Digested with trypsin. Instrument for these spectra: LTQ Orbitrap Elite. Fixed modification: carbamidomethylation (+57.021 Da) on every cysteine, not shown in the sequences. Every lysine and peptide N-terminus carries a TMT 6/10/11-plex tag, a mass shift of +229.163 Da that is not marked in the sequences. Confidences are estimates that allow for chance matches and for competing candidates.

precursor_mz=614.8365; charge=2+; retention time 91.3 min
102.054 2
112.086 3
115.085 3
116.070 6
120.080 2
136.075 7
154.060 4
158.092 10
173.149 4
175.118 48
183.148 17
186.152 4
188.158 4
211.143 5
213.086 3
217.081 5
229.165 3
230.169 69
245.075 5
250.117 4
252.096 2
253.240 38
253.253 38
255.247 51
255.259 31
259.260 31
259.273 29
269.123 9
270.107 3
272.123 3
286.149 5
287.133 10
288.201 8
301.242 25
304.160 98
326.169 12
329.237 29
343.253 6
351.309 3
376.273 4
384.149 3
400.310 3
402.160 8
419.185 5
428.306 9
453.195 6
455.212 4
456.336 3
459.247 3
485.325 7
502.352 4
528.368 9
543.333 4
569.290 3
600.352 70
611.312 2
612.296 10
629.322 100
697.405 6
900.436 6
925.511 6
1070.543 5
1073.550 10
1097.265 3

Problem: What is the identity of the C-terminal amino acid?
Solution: Arginine (R).

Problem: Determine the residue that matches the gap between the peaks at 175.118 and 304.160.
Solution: Taking the difference yields 129.042, in agreement with glutamate (E), residue mass 129.043.

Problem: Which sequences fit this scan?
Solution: VVGDPIDER
Posterior probability: 99%

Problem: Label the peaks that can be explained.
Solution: 102.054 immonium E; 112.086 immonium R-17; 158.092 y1-17; 175.118 y1; 183.148 internal-PI-28; 211.143 internal-PI; 213.086 internal-DP; 217.081 internal-DE-28; 230.169 tag ion; 245.075 internal-DE; 270.107 internal-GDP; 272.123 internal-VGD; 286.149 y2-18; 287.133 y2-17; 301.242 a1; 304.160 y2; 326.169 internal-DPI; 329.237 b1; 400.310 a2; 402.160 y3-17; 419.185 y3; 428.306 b2; 455.212 internal-PIDE; 485.325 b3; 600.352 b4; 611.312 y5-18; 612.296 y5-17; 629.322 y5; 697.405 b5; 900.436 y8; 925.511 b7

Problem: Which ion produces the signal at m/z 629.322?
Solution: Identity of m/z 629.322: y5 - the last 5 residues (PIDER), charge 1+.